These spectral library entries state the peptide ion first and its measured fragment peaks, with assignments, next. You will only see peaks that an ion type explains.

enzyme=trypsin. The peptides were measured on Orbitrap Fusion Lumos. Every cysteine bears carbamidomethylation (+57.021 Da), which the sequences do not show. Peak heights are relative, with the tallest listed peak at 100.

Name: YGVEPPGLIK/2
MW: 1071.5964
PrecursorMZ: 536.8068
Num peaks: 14
102.0549 3 immonium E
129.1021 6 y1-18
130.0862 3 y1-17
136.0755 100 immonium Y
147.1126 8 y1
221.0917 13 b2
260.1964 10 y2
268.1650 6 internal-PGL
320.1600 5 b3
478.3027 3 internal-PPGLI
527.3548 6 y5
624.4069 42 y6
735.4391 7 y7-18
753.4497 6 y7
Confidence: 0.99